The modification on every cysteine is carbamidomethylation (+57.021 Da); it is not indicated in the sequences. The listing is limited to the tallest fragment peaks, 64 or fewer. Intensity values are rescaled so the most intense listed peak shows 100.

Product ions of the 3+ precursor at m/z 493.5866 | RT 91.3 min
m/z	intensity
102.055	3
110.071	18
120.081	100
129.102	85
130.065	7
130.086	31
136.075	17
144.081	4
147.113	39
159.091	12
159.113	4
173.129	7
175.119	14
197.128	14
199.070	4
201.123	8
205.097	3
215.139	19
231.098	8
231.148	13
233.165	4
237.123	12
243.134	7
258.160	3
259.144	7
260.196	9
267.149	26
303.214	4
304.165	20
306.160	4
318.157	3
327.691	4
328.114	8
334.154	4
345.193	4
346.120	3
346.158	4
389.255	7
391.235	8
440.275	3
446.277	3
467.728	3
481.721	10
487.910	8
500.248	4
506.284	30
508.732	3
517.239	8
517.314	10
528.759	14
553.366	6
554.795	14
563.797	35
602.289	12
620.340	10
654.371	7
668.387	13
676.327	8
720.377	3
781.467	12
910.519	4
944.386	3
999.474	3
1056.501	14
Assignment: KFFGTEDHAWIK
Confidence: 0.99
Mods: none
Monoisotopic mass: 1477.7354 Da
Intensity explained: 53%
Source protein: Cytokine-like nuclear factor N-PAC (GLYR1, Q49A26)
Location: 45-56
Species: Homo sapiens
Ion assignments: 102.055 (imm E); 110.071 (imm H); 120.081 (imm F); 129.102 (y(1)-H2O); 130.086 (y(1)-NH3); 147.113 (y(1)); 159.091 (imm W); 205.097 (int. FG); 231.098 (int. TE); 258.160 (b(2)-H2O); 259.144 (b(2)-NH3); 260.196 (y(2)); 327.691 (y(5)++); 446.277 (y(3)); 481.721 (b(8)++); 487.910 (precursor-NH3+++); 500.248 (y(8)++); 508.732 (b(9)-NH3++); 517.239 (b(9)++); 517.314 (y(4)); 528.759 (y(9)++); 602.289 (y(10)++); 654.371 (y(5)); 999.474 (y(8)); 1056.501 (y(9))

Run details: Sample source (organism): Homo sapiens. Experimental condition: material: peripheral blood mononuclear cell nuclear extract; treatment: none (nuclear proteome); extract: nuclear extract, FASP digest; method: label-free, SAX fractionation; fraction: SAX pH 6. The experiment used HCD for fragmentation.